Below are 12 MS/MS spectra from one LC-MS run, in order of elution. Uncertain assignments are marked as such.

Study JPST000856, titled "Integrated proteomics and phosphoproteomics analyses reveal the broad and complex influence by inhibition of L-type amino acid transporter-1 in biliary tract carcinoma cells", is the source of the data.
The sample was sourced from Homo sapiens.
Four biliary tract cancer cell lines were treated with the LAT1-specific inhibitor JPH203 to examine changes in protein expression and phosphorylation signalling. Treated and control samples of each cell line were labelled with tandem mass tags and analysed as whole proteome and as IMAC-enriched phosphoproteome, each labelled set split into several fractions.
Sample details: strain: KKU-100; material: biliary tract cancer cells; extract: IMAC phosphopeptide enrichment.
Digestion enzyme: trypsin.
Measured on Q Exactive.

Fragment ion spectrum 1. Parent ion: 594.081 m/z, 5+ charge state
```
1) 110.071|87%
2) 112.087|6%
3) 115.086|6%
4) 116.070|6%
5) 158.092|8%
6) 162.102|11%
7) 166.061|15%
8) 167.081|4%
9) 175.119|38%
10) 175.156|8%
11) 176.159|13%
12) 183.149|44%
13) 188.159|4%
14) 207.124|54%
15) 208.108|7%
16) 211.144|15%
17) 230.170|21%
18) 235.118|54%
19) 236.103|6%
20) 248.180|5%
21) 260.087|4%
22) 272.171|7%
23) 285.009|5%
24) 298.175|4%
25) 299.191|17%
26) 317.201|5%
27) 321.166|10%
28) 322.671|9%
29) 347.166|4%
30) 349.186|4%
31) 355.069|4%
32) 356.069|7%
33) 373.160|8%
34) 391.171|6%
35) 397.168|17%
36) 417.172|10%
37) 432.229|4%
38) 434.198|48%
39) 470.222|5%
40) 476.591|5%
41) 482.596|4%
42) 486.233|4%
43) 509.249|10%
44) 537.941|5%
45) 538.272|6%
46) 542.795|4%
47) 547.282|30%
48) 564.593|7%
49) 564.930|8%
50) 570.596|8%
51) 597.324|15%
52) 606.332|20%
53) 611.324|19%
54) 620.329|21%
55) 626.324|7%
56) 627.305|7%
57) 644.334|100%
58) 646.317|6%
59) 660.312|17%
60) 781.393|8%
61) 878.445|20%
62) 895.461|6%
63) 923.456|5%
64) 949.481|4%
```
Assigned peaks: y1 at 175.119, y3 at 347.166, y4 at 434.198, y5 at 547.282, y6 at 644.334, y6²⁺ at 322.671, y7 at 781.393, y8 at 878.445, y9 at 949.481, b1 at 397.168, b6²⁺ at 486.233, b10²⁺ at 660.312, y1-NH3 at 158.092, y4-NH3 at 417.172, y6-H2O at 626.324, y6-NH3 at 627.305, b9-H3PO4²⁺ at 542.795, b10-H3PO4²⁺ at 611.324, internal-PL-CO at 183.149, internal-PH-CO at 207.124, internal-PL at 211.144, internal-PH at 235.118, internal-SGD at 260.087, internal-SPL at 298.175, internal-PISGD at 470.222, imm H at 110.071, imm R-NH3 at 112.087, whole tag at 230.170
Likeliest peptide: [TMT6plex]-S[Phospho]PSRPHPGGHPHS[Phospho]SPLAPHPISGDR [tentative]; alternatively [TMT6plex]-S[Phospho]PSRPHPGGHPHSS[Phospho]PLAPHPISGDR [tentative]

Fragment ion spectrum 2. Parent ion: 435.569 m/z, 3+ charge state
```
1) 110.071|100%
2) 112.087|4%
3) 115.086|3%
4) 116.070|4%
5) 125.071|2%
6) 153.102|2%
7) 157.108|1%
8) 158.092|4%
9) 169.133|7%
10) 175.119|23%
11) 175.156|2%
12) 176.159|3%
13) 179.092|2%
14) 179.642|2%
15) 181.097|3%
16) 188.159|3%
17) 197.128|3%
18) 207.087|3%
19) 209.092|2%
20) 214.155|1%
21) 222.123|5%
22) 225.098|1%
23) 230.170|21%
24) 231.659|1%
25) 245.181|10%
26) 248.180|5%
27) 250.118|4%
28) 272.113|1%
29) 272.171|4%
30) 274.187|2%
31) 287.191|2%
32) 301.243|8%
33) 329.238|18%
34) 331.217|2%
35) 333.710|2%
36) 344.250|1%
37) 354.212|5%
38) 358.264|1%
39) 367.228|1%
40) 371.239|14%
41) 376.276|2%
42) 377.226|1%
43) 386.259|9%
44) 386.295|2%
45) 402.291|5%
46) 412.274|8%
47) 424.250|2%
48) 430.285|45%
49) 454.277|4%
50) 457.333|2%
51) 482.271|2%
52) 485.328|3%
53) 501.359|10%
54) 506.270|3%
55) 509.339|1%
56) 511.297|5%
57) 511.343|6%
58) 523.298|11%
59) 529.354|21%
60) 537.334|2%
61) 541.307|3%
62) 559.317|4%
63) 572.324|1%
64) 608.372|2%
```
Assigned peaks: y1 at 175.119, y2 at 274.187, y3 at 371.239, b1 at 329.238, b2 at 430.285, b3 at 529.354, b4²⁺ at 333.710, b5²⁺ at 377.226, y1-H2O at 157.108, y1-NH3 at 158.092, y3-NH3 at 354.212, y4-H3PO4 at 454.277, y5-H3PO4 at 541.307, b2-H2O at 412.274, b3-H2O at 511.343, a1 at 301.243, a2 at 402.291, a3 at 501.359, internal-PV-CO at 169.133, internal-PV at 197.128, internal-HS-H2O at 207.087, internal-HS at 225.098, imm H at 110.071, imm R-NH3 at 112.087, whole tag at 230.170
Likeliest peptide: [TMT6plex]-VTVHST[Phospho]PVR [fairly confident]

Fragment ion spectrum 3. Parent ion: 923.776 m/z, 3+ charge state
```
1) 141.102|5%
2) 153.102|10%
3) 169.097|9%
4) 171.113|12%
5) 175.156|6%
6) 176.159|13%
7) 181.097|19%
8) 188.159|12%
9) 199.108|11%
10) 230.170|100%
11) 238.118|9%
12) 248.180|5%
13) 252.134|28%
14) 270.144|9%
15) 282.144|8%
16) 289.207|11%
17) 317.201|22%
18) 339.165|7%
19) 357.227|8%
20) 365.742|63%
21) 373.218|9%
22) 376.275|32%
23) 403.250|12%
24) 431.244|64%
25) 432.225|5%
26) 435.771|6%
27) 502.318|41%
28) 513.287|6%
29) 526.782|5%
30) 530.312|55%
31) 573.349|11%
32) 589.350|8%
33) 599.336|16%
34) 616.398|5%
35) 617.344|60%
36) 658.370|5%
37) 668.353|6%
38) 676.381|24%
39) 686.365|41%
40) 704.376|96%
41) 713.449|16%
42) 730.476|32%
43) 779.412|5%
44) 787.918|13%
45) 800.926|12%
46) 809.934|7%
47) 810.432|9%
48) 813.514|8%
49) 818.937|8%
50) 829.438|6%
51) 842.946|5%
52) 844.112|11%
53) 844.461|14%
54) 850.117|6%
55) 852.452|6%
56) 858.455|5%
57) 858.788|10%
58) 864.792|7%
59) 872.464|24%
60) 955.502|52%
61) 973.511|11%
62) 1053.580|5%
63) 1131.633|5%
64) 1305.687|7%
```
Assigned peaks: y1 at 376.275, y4 at 730.476, y4²⁺ at 365.742, b1 at 317.201, b2 at 431.244, b3 at 530.312, b4 at 617.344, b5 at 704.376, b7 at 872.464, y3-NH3 at 616.398, y4-NH3 at 713.449, y4-NH3²⁺ at 357.227, y5-H3PO4 at 813.514, y14-H3PO4²⁺ at 809.934, b3-NH3 at 513.287, b4-H2O at 599.336, b5-H2O at 686.365, b8-H3PO4 at 955.502, a1 at 289.207, a2 at 403.250, a3 at 502.318, a4 at 589.350, a5 at 676.381, internal-PA-CO at 141.102, internal-PA at 169.097, internal-PT-CO at 171.113, internal-PT-H2O at 181.097, internal-PT at 199.108, internal-PTA-H2O at 252.134, internal-PTA at 270.144, whole tag at 230.170, y14-H3PO4²⁺ 13C at 810.432
Likeliest peptide: [TMT6plex]-SNVSSPAT[Phospho]PTASSSSSTT[Phospho]PTRK[TMT6plex] [doubtful]; alternatively [TMT6plex]-SNVSSPAT[Phospho]PTAS[Phospho]SSSSTTPTRK[TMT6plex] [doubtful]

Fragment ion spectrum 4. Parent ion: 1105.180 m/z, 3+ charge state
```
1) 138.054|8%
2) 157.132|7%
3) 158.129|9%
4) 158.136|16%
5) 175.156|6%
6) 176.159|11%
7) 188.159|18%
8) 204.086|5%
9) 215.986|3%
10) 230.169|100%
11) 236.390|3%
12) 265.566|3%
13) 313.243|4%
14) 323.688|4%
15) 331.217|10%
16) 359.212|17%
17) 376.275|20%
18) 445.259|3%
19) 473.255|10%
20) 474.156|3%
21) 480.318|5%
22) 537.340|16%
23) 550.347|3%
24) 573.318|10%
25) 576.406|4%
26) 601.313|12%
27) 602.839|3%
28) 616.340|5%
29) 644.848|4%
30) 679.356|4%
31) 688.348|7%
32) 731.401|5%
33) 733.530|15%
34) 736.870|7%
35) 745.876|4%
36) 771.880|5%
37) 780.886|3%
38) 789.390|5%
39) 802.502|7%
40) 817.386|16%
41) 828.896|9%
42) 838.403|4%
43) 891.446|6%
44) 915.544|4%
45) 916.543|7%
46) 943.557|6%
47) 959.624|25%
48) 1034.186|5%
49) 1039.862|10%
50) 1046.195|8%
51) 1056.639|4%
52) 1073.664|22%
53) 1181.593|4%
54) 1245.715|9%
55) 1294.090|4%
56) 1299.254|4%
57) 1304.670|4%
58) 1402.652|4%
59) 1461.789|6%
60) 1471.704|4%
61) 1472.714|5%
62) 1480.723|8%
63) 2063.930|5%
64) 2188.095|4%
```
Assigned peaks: y1 at 376.275, y2 at 733.530, y4 at 959.624, y4²⁺ at 480.318, y5 at 1073.664, y5²⁺ at 537.340, y7 at 1245.715, y9 at 1461.789, y9²⁺ at 731.401, b1 at 359.212, b2 at 473.255, b3 at 601.313, b4 at 688.348, b5 at 817.386, b7²⁺ at 616.340, b8²⁺ at 644.848, y5-NH3 at 1056.639, b9-H3PO4²⁺ at 679.356, b10-H3PO4²⁺ at 736.870, a1 at 331.217, a2 at 445.259, a3 at 573.318, a5 at 789.390, whole tag at 230.169
Likeliest peptide: [TMT6plex]-ENQSEGK[TMT6plex]GS[Phospho]DS[Phospho]DSEGDNPEK[TMT6plex]K[TMT6plex] [fairly confident]

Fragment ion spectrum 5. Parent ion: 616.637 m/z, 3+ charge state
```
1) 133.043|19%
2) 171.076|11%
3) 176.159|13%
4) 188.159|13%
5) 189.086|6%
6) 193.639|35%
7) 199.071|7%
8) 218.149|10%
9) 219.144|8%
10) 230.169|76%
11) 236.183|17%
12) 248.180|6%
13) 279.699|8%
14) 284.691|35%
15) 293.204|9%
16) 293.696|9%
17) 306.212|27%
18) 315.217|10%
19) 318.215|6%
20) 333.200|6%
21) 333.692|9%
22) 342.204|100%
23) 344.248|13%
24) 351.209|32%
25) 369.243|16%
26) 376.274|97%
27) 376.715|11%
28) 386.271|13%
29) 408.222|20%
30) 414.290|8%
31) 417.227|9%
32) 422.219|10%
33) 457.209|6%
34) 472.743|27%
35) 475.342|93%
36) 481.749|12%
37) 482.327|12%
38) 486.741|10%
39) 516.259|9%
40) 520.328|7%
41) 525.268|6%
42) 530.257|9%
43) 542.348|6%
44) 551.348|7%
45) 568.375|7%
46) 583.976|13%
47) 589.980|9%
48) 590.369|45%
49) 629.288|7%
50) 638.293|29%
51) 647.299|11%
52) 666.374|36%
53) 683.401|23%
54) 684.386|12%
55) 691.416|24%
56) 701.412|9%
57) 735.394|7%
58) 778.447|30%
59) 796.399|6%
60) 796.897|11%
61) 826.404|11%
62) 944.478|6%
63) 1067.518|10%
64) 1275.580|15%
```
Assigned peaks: y1 at 376.274, y2 at 475.342, y3 at 590.369, y4 at 691.416, y5 at 778.447, y7 at 1067.518, b1 at 386.271, b1²⁺ at 193.639, b2-NH3 at 482.327, b3-H3PO4 at 568.375, b3-H3PO4²⁺ at 284.691, b4-H3PO4 at 683.401, b4-H3PO4²⁺ at 342.204, b5-H3PO4²⁺ at 422.219, b6-H3PO4²⁺ at 486.741, b7-H3PO4²⁺ at 530.257, b9-H3PO4 at 1275.580, b9-H3PO4²⁺ at 638.293, p-H3PO4³⁺ at 583.976, internal-ST-H2O at 171.076, internal-ST at 189.086, imm C(cam) at 133.043, whole tag at 230.169
Likeliest peptide: [TMT6plex]-RLS[Phospho]DC[Carbamidomethyl]ESTDVK[TMT6plex] [confident]

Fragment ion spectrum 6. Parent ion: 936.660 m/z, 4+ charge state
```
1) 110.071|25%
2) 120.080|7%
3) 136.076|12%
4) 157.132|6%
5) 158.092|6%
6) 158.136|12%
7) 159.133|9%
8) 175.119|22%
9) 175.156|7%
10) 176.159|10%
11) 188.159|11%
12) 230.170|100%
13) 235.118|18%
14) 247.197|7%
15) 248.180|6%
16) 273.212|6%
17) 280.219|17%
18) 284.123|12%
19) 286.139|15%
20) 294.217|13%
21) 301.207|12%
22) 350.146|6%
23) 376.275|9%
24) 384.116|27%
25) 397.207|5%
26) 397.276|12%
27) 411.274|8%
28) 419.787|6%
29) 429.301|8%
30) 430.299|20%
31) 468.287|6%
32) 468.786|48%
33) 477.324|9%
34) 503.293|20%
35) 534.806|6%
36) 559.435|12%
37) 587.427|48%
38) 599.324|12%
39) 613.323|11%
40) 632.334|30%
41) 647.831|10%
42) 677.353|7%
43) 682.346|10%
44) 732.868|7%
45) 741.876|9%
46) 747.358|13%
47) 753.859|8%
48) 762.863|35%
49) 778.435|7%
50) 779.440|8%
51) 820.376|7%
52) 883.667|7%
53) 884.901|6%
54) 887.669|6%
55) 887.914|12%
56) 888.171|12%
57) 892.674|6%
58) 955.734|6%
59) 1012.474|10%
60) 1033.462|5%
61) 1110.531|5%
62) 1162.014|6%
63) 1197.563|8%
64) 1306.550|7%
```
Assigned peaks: y1 at 175.119, y4 at 503.293, y5 at 632.334, y6 at 747.358, y12²⁺ at 762.863, y13²⁺ at 820.376, y14²⁺ at 884.901, b1 at 587.427, b1²⁺ at 294.217, b3²⁺ at 411.274, b4²⁺ at 468.786, b6²⁺ at 613.323, y1-NH3 at 158.092, y9-NH3 at 1110.531, y10-NH3 at 1197.563, y12-H2O²⁺ at 753.859, y17-H3PO4²⁺ at 1033.462, b7-H3PO4²⁺ at 647.831, b9-H3PO4²⁺ at 741.876, a1 at 559.435, internal-PH at 235.118, internal-PHD at 350.146, imm H at 110.071, imm F at 120.080, imm Y at 136.076, whole tag at 230.170
Likeliest peptide: [TMT6plex]-K[TMT6plex]PHDC[Carbamidomethyl]ES[Phospho]STVS[Phospho]EEDYFSSHRDELQSR [tentative]; alternatively [TMT6plex]-K[TMT6plex]PHDC[Carbamidomethyl]ESST[Phospho]VS[Phospho]EEDYFSSHRDELQSR [doubtful]; alternatively [TMT6plex]-K[TMT6plex]PHDC[Carbamidomethyl]ESS[Phospho]TVS[Phospho]EEDYFSSHRDELQSR [doubtful]; alternatively [TMT6plex]-K[TMT6plex]PHDC[Carbamidomethyl]ES[Phospho]S[Phospho]TVSEEDYFSSHRDELQSR [doubtful]

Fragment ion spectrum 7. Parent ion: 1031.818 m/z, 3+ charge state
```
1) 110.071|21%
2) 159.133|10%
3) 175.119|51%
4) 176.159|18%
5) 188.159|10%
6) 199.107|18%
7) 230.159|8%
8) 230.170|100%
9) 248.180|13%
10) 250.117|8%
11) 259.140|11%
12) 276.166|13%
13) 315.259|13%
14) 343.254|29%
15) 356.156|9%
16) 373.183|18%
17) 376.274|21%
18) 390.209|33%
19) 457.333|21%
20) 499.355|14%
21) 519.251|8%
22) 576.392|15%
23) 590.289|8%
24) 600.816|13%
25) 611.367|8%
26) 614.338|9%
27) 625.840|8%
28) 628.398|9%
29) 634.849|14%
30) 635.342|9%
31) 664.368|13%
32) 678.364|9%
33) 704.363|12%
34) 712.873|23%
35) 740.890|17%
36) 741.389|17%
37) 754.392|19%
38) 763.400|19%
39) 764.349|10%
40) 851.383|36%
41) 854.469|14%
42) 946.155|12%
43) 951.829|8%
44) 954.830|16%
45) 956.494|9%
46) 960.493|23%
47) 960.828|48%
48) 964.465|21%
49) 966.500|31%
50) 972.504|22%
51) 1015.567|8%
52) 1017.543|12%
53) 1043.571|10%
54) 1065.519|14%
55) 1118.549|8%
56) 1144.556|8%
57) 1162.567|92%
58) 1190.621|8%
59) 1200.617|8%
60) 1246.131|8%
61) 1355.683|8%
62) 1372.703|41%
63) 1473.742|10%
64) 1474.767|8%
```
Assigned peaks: y1 at 175.119, y2 at 276.166, y3 at 390.209, y4 at 519.251, y5 at 590.289, y7 at 764.349, y8 at 851.383, y9 at 964.465, y10 at 1065.519, y11 at 1162.567, y13 at 1372.703, b1 at 343.254, b2 at 499.355, b3 at 628.398, b7 at 1043.571, y2-NH3 at 259.140, y3-NH3 at 373.183, y11-H2O at 1144.556, y13-NH3 at 1355.683, b3-NH3 at 611.367, b9-H3PO4²⁺ at 634.849, b10-H3PO4²⁺ at 678.364, a1 at 315.259, a7 at 1015.567, internal-PT at 199.107, whole tag at 230.170
Likeliest peptide: [TMT6plex]-LREQGTES[Phospho]RSST[Phospho]PLPTISSSAENTR [doubtful]; alternatively [TMT6plex]-LREQGTES[Phospho]RSS[Phospho]TPLPTISSSAENTR [doubtful]; alternatively [TMT6plex]-LREQGTESRS[Phospho]S[Phospho]TPLPTISSSAENTR [doubtful]; alternatively [TMT6plex]-LREQGTESRS[Phospho]ST[Phospho]PLPTISSSAENTR [doubtful]

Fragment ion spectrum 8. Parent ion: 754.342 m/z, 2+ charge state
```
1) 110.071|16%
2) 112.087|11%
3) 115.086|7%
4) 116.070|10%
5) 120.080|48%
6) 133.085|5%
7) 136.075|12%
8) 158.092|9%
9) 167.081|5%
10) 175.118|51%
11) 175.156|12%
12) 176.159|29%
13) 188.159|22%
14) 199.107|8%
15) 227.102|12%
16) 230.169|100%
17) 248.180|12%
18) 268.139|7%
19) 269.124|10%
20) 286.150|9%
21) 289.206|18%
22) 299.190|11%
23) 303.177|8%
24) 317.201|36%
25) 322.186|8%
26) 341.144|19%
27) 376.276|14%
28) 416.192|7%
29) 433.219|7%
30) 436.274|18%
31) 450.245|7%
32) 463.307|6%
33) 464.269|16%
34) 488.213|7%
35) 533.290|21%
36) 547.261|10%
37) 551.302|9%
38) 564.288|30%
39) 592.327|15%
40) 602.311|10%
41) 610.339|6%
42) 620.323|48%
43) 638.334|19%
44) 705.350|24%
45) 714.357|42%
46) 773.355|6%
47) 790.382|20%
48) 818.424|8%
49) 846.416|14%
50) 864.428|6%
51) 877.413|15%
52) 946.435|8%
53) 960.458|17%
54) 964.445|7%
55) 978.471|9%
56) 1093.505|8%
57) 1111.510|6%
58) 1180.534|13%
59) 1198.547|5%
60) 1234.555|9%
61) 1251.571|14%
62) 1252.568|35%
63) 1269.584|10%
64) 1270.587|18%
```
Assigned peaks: y1 at 175.118, y2 at 303.177, y3 at 450.245, y4 at 564.288, y6 at 790.382, b1 at 317.201, b2 at 464.269, b3 at 551.302, y1-NH3 at 158.092, y2-NH3 at 286.150, y3-NH3 at 433.219, y4-NH3 at 547.261, y6-NH3 at 773.355, y8-H3PO4 at 946.435, y9-H3PO4 at 1093.505, b3-H2O at 533.290, b4-H3PO4 at 620.323, b6-H3PO4 at 846.416, b7-H3PO4 at 960.458, a1 at 289.206, a2 at 436.274, p-H3PO4²⁺ at 705.350, internal-PE-CO at 199.107, internal-PE at 227.102, internal-PEN at 341.144, internal-PENF at 488.213, imm R-NH3 at 112.087, imm F at 120.080, whole tag at 230.169
Likeliest peptide: [TMT6plex]-SFSS[Phospho]PENFQR [tentative]; alternatively [TMT6plex]-SFS[Phospho]SPENFQR [tentative]

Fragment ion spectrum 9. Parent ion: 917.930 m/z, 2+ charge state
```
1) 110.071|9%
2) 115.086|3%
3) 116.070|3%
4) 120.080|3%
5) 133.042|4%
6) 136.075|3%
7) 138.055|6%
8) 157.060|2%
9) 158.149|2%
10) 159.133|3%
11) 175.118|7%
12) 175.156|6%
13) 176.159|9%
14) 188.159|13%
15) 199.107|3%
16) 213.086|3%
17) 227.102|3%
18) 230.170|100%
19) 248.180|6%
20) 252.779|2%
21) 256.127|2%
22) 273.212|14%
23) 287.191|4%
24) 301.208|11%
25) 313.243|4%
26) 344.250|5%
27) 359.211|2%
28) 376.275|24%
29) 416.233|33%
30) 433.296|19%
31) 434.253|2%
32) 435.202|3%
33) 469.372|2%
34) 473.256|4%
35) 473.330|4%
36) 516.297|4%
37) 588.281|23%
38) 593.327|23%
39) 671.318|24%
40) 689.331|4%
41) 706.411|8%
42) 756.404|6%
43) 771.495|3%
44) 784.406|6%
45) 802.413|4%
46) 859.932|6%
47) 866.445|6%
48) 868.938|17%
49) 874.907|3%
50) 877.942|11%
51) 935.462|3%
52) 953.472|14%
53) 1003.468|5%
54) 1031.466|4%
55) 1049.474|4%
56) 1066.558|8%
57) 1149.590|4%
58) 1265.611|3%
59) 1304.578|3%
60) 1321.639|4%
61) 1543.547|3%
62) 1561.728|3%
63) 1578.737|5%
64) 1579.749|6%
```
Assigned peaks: y1 at 376.275, y2 at 433.296, y3 at 593.327, y4 at 706.411, y5 at 866.445, y6 at 953.472, y7 at 1066.558, b1 at 301.208, b2 at 416.233, b3 at 473.256, b4 at 588.281, y6-H2O at 935.462, y8-H3PO4 at 1149.590, y10-H3PO4 at 1321.639, b5-H3PO4 at 671.318, b6-H3PO4 at 784.406, b8-H3PO4 at 1031.466, b10-H3PO4 at 1304.578, a1 at 273.212, p-H3PO4²⁺ at 868.938, imm C(cam) at 133.042, whole tag at 230.170
Likeliest peptide: [TMT6plex]-ADGDT[Phospho]LSC[Carbamidomethyl]IC[Carbamidomethyl]GK[TMT6plex] [leaning]; alternatively [TMT6plex]-ADGDTLS[Phospho]C[Carbamidomethyl]IC[Carbamidomethyl]GK[TMT6plex] [doubtful]

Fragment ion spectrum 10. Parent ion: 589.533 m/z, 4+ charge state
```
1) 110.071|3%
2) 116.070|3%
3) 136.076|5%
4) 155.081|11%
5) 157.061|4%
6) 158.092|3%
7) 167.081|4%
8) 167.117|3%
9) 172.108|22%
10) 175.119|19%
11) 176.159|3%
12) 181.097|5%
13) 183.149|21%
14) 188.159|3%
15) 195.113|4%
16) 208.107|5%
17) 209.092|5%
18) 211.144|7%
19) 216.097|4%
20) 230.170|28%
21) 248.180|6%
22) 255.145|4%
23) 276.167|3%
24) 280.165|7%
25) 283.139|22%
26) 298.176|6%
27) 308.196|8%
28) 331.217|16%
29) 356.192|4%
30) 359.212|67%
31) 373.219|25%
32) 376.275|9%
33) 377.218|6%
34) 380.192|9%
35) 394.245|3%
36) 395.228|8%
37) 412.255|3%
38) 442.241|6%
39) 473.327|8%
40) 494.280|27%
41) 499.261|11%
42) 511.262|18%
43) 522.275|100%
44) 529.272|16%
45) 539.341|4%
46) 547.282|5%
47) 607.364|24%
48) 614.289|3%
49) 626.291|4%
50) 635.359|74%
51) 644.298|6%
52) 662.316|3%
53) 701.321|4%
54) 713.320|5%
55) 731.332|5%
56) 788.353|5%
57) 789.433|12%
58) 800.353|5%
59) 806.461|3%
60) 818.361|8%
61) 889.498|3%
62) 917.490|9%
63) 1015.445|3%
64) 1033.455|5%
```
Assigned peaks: y1 at 175.119, y2 at 276.167, y3 at 373.219, b1 at 359.212, b2 at 522.275, b3 at 635.359, b5 at 789.433, b6 at 917.490, y1-NH3 at 158.092, y3-NH3 at 356.192, y4-H3PO4 at 442.241, y5-H3PO4 at 529.272, y6-H3PO4 at 644.298, y7-H3PO4 at 731.332, y8-H3PO4 at 818.361, y10-H3PO4 at 1033.455, a1 at 331.217, a2 at 494.280, a3 at 607.364, a6 at 889.498, internal-PG at 155.081, internal-PP-CO at 167.117, internal-IP-CO at 183.149, internal-PP at 195.113, internal-IP at 211.144, internal-SQ at 216.097, internal-PLS-H2O at 280.165, internal-PGQ at 283.139, internal-PLS at 298.176, internal-PPL at 308.196, internal-PGQP at 380.192, internal-PPLS at 395.228, imm Y at 136.076, whole tag at 230.170
Likeliest peptide: [TMT6plex]-EYIPGQPPLSQSSDSS[Phospho]PTR [fairly confident]; alternatively [TMT6plex]-EYIPGQPPLSQSS[Phospho]DSSPTR [doubtful]

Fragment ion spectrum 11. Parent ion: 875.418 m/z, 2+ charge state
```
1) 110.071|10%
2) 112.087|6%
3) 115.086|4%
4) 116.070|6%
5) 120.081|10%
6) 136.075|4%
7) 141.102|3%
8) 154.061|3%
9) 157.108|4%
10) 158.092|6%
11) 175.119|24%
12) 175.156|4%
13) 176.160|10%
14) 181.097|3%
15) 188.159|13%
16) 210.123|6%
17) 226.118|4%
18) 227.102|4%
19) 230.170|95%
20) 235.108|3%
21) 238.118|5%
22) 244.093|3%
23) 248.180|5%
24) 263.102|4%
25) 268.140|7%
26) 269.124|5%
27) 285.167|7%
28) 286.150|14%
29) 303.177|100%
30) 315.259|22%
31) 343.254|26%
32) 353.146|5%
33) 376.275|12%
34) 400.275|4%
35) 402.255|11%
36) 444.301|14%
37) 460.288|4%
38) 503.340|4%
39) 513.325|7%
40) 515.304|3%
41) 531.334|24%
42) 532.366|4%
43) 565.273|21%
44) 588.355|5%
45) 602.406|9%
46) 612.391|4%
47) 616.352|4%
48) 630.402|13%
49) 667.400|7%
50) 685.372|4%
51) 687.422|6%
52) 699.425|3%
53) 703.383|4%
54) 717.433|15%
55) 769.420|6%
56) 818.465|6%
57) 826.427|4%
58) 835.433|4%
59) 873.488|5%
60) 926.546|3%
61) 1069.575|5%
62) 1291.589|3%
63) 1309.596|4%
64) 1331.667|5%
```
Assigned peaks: y1 at 175.119, y2 at 303.177, y4 at 565.273, b1 at 343.254, b2 at 444.301, b3 at 531.334, b4 at 630.402, b5 at 717.433, y1-H2O at 157.108, y1-NH3 at 158.092, y2-H2O at 285.167, y2-NH3 at 286.150, y12-H3PO4 at 1309.596, b3-H2O at 513.325, b4-H2O at 612.391, b5-H2O at 699.425, b7-H3PO4 at 873.488, a1 at 315.259, a3 at 503.340, a4 at 602.406, p-H3PO4²⁺ at 826.427, internal-DF-CO at 235.108, internal-DQ at 244.093, internal-DF at 263.102, imm R-NH3 at 112.087, imm F at 120.081, whole tag at 230.170
Likeliest peptide: [TMT6plex]-LTSVSSS[Phospho]VDFDQR [leaning]; alternatively [TMT6plex]-LTSVSS[Phospho]SVDFDQR [doubtful]

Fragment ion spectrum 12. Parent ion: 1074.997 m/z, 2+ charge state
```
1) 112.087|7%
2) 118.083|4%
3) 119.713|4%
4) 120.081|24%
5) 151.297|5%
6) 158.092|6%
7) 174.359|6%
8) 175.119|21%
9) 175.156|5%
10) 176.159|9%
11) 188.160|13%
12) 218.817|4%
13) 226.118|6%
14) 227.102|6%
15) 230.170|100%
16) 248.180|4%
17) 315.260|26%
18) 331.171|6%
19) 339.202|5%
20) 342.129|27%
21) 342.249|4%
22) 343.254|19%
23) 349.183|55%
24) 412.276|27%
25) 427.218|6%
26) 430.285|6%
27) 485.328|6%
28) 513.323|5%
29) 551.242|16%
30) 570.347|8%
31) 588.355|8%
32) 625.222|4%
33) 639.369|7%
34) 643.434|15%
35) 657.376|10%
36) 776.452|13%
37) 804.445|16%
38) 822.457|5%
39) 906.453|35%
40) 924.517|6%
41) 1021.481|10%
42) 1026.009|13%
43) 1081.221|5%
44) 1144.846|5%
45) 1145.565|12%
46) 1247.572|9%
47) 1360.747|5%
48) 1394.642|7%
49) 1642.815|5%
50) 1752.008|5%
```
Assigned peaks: y1 at 175.119, y3 at 349.183, y5 at 551.242, y8 at 906.453, y9 at 1021.481, y11 at 1247.572, y12 at 1394.642, b1 at 343.254, b2 at 430.285, b4 at 588.355, y1-NH3 at 158.092, y3-H2O at 331.171, b2-H2O at 412.276, b3-H2O at 513.323, b4-H2O at 570.347, b5-H3PO4 at 657.376, b6-H3PO4 at 804.445, b9-H3PO4 at 1145.565, a1 at 315.260, p-H3PO4²⁺ at 1026.009, internal-PE at 227.102, internal-PED at 342.129, imm R-NH3 at 112.087, imm F at 120.081, whole tag at 230.170
Likeliest peptide: [TMT6plex]-LSTGS[Phospho]FPEDLLESDSSR [fairly confident]; alternatively [TMT6plex]-LST[Phospho]GSFPEDLLESDSSR [doubtful]